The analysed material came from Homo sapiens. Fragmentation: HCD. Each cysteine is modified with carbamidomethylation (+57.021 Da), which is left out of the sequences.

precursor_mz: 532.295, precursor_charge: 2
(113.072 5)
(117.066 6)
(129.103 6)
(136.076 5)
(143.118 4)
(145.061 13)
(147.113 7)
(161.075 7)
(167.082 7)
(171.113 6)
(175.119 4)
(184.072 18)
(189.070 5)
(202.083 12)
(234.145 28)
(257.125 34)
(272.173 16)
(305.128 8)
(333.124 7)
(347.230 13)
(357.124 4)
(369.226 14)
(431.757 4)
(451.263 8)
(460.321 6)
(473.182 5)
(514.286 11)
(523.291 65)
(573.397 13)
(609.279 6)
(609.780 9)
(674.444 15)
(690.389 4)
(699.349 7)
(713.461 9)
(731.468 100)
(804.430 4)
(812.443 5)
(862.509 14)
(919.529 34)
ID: GSGMGTLLLSK (0.50); alternatively GSGMGTLLISK (0.50)
Leucine and isoleucine cannot be told apart here.
Neutral mass: 1062.575 Da
Assigned peaks for the leading candidate: 147.113 is y1 +K; 234.145 is y2 +S; 347.230 is y3 +L; 573.397 is y5 +LL; 674.444 is y6 +T; 731.468 is y7 +G; 862.509 is y8 +M; 431.757 is y8^2; 919.529 is y9 +G; 145.061 is b2 +GS; 202.083 is b3 +G; 333.124 is b4 +M; 129.103 is y1-H2O; 713.461 is y7-H2O; 451.263 is y9-H2O^2; 184.072 is b3-H2O; 473.182 is b6-H2O; 699.349 is b8-H2O; 812.443 is b9-H2O; 117.066 is a2; 305.128 is a4; 523.291 is precursor-H2O^2; 161.075 is GM-CO internal; 189.070 is GM internal